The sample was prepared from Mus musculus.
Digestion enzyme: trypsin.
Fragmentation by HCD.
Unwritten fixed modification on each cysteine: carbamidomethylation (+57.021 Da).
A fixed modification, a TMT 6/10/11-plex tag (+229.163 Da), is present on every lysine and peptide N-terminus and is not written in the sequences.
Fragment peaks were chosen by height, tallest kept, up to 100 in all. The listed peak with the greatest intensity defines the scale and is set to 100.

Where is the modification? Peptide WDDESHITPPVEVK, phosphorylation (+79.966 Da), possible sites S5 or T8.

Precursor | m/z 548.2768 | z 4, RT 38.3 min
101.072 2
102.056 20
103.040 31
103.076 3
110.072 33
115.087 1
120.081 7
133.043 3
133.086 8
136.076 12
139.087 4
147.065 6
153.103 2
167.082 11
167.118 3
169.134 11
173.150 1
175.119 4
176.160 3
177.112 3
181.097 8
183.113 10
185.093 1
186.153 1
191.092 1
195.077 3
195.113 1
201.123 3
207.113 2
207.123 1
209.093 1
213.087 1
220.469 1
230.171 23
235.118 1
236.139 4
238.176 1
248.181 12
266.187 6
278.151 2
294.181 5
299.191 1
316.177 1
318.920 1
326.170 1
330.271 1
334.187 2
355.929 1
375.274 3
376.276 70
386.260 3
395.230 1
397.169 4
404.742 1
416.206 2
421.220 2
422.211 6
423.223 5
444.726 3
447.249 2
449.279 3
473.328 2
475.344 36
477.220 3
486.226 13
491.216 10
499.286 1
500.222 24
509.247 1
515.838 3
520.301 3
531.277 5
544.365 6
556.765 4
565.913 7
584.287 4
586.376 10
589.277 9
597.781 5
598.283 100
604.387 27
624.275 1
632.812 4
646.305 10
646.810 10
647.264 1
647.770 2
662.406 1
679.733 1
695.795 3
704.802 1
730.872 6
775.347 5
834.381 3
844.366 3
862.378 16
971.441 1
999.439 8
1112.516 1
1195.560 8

What is seen for b6++ at 500.222, b5+ at 862.378 and b6+ at 999.439 fits T8 and does not fit S5. Site = T8; peptide = WDDESHIT[Phospho]PPVEVK.

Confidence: 0.99
Annotation:
m/z 376.276: y1+
m/z 475.344: y2+
m/z 238.176: y2++
m/z 604.387: y3+
m/z 531.277: b2+
m/z 646.305: b3+
m/z 775.347: b4+
m/z 862.378: b5+
m/z 999.439: b6+
m/z 500.222: b6++
m/z 1112.516: b7+
m/z 556.765: b7++
m/z 695.795: b9++
m/z 586.376: y3-H2O+
m/z 294.181: y3-NH3++
m/z 844.366: b5-H2O+
m/z 491.216: b6-H2O++
m/z 1195.560: b8-H3PO4+
m/z 598.283: b8-H3PO4++
m/z 646.810: b9-H3PO4++
m/z 834.381: a5+
m/z 971.441: a6+
m/z 167.118: PP-CO internal
m/z 195.113: PP internal
m/z 326.170: PVE internal
m/z 423.223: PPVE internal
m/z 102.056: imm E
m/z 110.072: imm H
m/z 230.171: whole tag